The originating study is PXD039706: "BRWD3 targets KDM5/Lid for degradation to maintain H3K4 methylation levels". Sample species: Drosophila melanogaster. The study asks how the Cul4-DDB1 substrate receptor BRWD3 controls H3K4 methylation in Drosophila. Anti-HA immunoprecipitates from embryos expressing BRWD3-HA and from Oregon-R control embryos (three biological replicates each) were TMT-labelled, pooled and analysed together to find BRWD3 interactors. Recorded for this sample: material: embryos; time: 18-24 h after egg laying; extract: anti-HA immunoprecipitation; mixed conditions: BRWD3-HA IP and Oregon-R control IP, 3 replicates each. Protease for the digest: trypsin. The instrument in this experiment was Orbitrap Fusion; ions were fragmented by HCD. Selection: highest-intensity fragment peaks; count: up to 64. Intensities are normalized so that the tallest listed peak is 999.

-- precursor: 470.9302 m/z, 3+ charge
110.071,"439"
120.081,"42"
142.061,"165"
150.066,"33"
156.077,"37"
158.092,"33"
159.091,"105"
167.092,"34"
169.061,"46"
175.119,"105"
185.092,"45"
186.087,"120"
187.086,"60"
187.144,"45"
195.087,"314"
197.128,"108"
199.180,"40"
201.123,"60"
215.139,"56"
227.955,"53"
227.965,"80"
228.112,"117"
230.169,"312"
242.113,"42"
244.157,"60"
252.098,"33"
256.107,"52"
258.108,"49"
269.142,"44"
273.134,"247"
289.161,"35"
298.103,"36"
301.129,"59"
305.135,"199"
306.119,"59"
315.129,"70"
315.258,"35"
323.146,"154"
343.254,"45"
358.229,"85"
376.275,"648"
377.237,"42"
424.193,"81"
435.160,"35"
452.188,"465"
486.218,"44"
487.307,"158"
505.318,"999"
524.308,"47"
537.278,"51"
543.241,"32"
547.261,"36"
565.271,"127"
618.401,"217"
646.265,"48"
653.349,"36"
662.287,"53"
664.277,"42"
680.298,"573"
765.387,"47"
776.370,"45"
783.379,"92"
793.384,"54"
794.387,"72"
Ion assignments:
| m/z | ion |
|---|---|
| 110.071 | imm H |
| 158.092 | internal GQ-CO |
| 167.092 | a(2) |
| 186.087 | internal GQ |
| 195.087 | b(2) |
| 230.169 | whole tag |
| 244.157 | y(2)-H2O²⁺ |
| 258.108 | internal QE |
| 305.135 | b(3)-H2O |
| 306.119 | b(3)-NH3 |
| 315.129 | internal GQE |
| 323.146 | b(3) |
| 376.275 | y(1) |
| 424.193 | a(4) |
| 435.160 | b(4)-NH3 |
| 452.188 | b(4) |
| 486.218 | internal QEID |
| 487.307 | y(2)-H2O |
| 505.318 | y(2) |
| 537.278 | a(5) |
| 547.261 | b(5)-H2O |
| 565.271 | b(5) |
| 618.401 | y(3) |
| 662.287 | b(6)-H2O |
| 680.298 | b(6) |
| 765.387 | a(7) |
| 793.384 | b(7) |
Top hit: HGQEIDLLEK[TMT6plex], 99%
Mods: a TMT 6/10/11-plex tag on K10; Chemical formula: C59[13C]4H104N15[15N]O20; Intensity explained: 70%; Bonds covered: 8 of 9; Protein match: Lamin Dm0 (Lam, P08928); Organism: Drosophila melanogaster; Order taken from the database: H1-G2